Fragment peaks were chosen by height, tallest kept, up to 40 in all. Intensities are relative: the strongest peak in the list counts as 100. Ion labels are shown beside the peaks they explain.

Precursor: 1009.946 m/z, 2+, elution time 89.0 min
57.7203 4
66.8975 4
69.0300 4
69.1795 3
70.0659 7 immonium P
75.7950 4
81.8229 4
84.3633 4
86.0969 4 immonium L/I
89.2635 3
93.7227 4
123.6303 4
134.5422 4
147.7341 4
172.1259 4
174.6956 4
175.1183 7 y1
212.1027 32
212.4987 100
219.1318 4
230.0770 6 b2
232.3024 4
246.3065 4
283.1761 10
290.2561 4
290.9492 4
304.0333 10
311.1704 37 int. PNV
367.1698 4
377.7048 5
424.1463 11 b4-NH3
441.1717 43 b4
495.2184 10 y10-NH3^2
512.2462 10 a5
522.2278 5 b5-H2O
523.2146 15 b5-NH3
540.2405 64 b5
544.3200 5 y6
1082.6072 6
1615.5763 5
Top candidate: DNPNVPNDFMDTDGGAAIR - probable, 90%
PTMs: none; Molecular formula: C83H127N25O32S; Calculated mass: 2017.8800 Da; Share of listed intensity explained: 48%; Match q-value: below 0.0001; Order taken from the database: D1-N2, P3-N4, P6-D13, G14-I18

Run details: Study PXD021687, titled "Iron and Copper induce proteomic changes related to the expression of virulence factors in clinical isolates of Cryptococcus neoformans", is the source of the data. The origin of the sample is Cryptococcus neoformans VNI. Sample conditions: strain: clinical isolate 2807 (VNI); material: cytoplasmic protein extract of yeast cells; medium: minimal medium. The proteins were cleaved with trypsin. MS used: Q Exactive HF.